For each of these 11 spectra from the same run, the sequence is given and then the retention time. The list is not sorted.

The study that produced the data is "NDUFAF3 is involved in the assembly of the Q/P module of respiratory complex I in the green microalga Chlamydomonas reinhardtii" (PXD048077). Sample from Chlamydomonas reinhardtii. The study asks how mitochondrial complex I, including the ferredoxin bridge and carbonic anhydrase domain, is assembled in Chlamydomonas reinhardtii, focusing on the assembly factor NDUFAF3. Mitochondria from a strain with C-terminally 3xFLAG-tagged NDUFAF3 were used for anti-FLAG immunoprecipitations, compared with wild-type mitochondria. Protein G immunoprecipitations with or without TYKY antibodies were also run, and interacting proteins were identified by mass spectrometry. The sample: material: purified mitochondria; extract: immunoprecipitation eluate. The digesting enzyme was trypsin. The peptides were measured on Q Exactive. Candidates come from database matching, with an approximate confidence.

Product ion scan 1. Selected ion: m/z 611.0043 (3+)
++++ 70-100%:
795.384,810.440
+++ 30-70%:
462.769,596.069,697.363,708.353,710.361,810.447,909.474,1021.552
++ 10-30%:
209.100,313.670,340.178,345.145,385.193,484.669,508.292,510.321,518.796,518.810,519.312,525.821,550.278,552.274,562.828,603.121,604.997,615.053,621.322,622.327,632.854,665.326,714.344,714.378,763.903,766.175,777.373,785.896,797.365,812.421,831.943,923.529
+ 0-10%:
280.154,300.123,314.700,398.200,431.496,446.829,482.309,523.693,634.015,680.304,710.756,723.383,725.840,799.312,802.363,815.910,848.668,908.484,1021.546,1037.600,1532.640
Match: NKANPTALLLSSAMMLR
Conf.: confident
Marked peaks: 550.28 = y4, 621.32 = y5 +A, 708.35 = y6 +S, 795.38 = y7 +S, 398.20 = y7++, 1021.55 = y9 +LL, 313.67 = b6++, 697.36 = b7 +A, 810.45 = b8 +L, 923.53 = b9 +L, 518.81 = b10++ +L, 777.37 = y7-H2O, 340.18 = b7-H2O++, 632.85 = b13-NH3++, 605.00 = parent-H2O+++, 519.31 = b10++ isotope
Eluted at 73.1 min

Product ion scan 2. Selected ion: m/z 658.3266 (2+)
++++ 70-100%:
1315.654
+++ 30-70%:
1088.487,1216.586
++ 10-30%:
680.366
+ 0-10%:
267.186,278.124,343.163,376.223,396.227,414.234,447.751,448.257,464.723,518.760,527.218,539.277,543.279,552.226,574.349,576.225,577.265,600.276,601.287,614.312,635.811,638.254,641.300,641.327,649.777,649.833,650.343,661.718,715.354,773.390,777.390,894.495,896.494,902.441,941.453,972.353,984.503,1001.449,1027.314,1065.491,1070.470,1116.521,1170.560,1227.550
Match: VKGEEAYYTGAK
Conf.: confident
Marked peaks: 376.22 = y4, 539.28 = y5 +Y, 773.39 = y7 +AY, 902.44 = y8 +E, 1088.49 = y10 +GE, 1216.59 = y11 +K, 414.23 = b4, 543.28 = b5 +E, 614.31 = b6 +A, 777.39 = b7 +Y, 343.16 = y6-NH3++, 1070.47 = y10-H2O, 600.28 = y11-NH3++, 267.19 = b3-H2O, 396.23 = b4-H2O, 1315.65 = parent, 527.22 = internal-EAYY
Eluted at 11.4 min

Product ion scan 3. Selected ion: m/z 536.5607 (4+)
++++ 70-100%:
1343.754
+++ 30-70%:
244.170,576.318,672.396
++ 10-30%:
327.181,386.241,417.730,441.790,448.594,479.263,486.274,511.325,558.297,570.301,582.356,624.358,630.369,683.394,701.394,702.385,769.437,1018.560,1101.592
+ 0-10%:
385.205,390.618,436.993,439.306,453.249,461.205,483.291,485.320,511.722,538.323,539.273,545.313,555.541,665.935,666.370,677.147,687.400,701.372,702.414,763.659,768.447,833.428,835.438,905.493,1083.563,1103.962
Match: KSIGPFAVPEVIHWAPGLPK
Conf.: confident
Marked peaks: 244.17 = y2 +PK, 511.33 = y5 +PGL, 582.36 = y6 +A, 768.45 = y7 +W, 905.49 = y8 +H, 453.25 = y8++, 1343.75 = y12, 448.59 = y12+++, 386.24 = b4, 483.29 = b5 +P, 630.37 = b6 +F, 701.39 = b7 +A, 666.37 = b19+++, 683.39 = b7-H2O, 479.26 = internal-EVIH, 576.32 = internal-PEVIH
Eluted at 71.5 min

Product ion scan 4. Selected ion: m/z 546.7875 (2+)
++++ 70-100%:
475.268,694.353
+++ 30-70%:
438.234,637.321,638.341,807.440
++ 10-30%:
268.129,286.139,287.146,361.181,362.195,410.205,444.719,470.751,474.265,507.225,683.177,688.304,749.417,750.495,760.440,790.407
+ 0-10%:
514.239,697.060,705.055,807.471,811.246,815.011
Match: EGVLGYLADR
Conf.: confident
Marked peaks: 361.18 = y3 +ADR, 474.27 = y4 +L, 637.32 = y5 +Y, 694.35 = y6 +G, 807.44 = y7 +L, 286.14 = b3 +EGV, 790.41 = y7-NH3, 268.13 = b3-H2O, 438.23 = b5-H2O
Eluted at 49.3 min

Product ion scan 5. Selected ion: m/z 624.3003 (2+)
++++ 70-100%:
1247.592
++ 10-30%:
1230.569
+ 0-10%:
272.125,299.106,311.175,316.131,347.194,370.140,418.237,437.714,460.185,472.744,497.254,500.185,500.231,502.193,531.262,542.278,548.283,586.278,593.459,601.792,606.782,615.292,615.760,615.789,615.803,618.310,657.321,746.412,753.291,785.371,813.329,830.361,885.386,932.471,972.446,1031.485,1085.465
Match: WEADKAEAAEK
Conf.: confident
Marked peaks: 347.19 = y3 +AEK, 418.24 = y4 +A, 618.31 = y6 +AE, 746.41 = y7 +K, 932.47 = y9 +AD, 531.26 = y10++ +E, 316.13 = b2 +WE, 502.19 = b4 +AD, 830.36 = b7 +KAE, 972.45 = b9 +AA, 615.29 = parent-H2O++, 615.79 = parent-NH3++, 1247.59 = parent, 272.13 = internal-AEA
Eluted at 10.8 min

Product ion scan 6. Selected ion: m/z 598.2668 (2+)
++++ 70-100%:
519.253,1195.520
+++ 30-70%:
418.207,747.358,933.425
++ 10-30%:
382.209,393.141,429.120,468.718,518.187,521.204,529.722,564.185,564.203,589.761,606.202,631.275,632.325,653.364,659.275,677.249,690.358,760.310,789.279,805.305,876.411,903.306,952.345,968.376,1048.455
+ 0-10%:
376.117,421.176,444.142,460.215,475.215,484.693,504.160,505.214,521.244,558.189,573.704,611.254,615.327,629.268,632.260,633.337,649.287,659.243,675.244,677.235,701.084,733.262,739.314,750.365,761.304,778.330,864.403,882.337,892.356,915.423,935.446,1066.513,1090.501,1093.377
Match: FDGEDLTAGDR
Conf.: confident
Marked peaks: 418.21 = y4, 519.25 = y5 +T, 632.33 = y6 +L, 747.36 = y7 +D, 876.41 = y8 +E, 933.43 = y9 +G, 1048.46 = y10 +D, 564.19 = b5, 778.33 = b7 +LT, 915.42 = y9-H2O, 659.28 = b6-H2O, 760.31 = b7-H2O, 589.76 = parent-NH3++, 1195.52 = parent
Eluted at 21.0 min

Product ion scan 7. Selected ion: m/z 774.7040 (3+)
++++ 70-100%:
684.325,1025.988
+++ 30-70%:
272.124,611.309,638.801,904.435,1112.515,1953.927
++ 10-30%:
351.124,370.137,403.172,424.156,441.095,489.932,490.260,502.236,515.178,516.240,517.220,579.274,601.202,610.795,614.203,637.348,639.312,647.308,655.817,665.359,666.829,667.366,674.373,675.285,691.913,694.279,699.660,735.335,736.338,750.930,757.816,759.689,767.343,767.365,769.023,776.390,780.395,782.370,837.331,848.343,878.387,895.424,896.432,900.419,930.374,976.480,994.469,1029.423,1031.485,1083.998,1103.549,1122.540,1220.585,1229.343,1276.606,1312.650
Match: VGDPFSSVEQGPQVDDDQFKK
Conf.: confident
Marked peaks: 665.36 = y5, 780.40 = y6 +D, 895.42 = y7 +D, 994.47 = y8 +V, 1122.54 = y9 +Q, 1276.61 = y11 +GP, 638.80 = y11++, 767.37 = y13++ +EQ, 1953.93 = y17, 1025.99 = y18++ +P, 684.33 = y18+++, 272.12 = b3 +VGD, 516.24 = b5 +PF, 878.39 = y7-NH3, 976.48 = y8-H2O, 900.42 = b9-H2O, 769.02 = parent-NH3+++
Eluted at 43.3 min

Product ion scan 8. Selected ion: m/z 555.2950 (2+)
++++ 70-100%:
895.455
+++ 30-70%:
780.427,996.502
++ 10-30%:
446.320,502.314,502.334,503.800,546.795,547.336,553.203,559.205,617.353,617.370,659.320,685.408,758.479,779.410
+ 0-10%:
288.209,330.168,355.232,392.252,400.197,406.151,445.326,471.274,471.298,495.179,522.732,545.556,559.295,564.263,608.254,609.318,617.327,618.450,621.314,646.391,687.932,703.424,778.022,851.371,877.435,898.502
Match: LTDYDTLLR
Conf.: confident
Marked peaks: 502.33 = y4, 617.37 = y5 +D, 780.43 = y6 +Y, 895.46 = y7 +D, 996.50 = y8 +T, 330.17 = b3 +LTD, 608.25 = b5 +YD, 877.44 = y7-H2O
Eluted at 41.5 min

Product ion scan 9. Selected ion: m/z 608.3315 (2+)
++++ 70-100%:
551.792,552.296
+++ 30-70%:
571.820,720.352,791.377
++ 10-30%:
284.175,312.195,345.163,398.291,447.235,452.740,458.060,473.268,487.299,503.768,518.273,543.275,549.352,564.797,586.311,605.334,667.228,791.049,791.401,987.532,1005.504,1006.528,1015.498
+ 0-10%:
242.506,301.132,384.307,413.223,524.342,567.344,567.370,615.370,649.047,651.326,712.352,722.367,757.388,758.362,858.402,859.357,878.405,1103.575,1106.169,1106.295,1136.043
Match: IPTIAAMAYHK
Conf.: confident
Marked peaks: 284.18 = y2 +HK, 447.24 = y3 +Y, 518.27 = y4 +A, 720.35 = y6 +AM, 791.38 = y7 +A, 452.74 = y8++ +I, 1005.50 = y9 +T, 551.79 = y10++ +P, 312.20 = b3 +IPT, 567.34 = b6 +IAA, 543.28 = y10-NH3++, 552.30 = y10++ isotope
Eluted at 38.9 min

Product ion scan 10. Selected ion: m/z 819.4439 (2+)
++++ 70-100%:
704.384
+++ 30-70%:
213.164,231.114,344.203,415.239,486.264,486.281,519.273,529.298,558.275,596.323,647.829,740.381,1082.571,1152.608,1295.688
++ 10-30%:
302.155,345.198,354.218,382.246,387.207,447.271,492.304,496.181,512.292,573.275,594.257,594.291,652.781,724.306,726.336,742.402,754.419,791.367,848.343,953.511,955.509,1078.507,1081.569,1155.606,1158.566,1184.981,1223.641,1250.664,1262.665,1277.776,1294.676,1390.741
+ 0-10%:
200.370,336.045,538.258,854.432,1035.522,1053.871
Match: MVLAAAGAVNHDELVK
Conf.: confident
Marked peaks: 740.38 = y6, 854.43 = y7 +N, 953.51 = y8 +V, 1081.57 = y10 +GA, 1152.61 = y11 +A, 1223.64 = y12 +A, 1294.68 = y13 +A, 647.83 = y13++, 704.38 = y14++ +L, 231.11 = b2 +MV, 344.20 = b3 +L, 415.24 = b4 +A, 486.28 = b5 +A, 1035.52 = b11, 1390.74 = y14-NH3, 596.32 = b7-H2O, 496.18 = internal-NHDE
Eluted at 39.6 min

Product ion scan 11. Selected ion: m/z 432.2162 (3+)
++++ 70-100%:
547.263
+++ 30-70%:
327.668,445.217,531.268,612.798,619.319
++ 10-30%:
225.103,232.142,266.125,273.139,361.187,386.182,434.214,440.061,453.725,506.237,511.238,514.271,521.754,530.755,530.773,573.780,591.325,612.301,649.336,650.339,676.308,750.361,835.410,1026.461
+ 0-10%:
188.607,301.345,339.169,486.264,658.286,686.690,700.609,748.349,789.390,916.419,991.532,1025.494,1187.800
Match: AYRDLEWEGR
Conf.: probable
Marked peaks: 232.14 = y2 +GR, 361.19 = y3 +E, 547.26 = y4 +W, 676.31 = y5 +E, 789.39 = y6 +L, 530.76 = y8++ +RD, 612.30 = y9++ +Y, 506.24 = b4, 619.32 = b5 +L, 748.35 = b6 +E, 658.29 = y5-H2O, 521.75 = y8-H2O++, 916.42 = b7-H2O, 591.33 = a5
Eluted at 23.7 min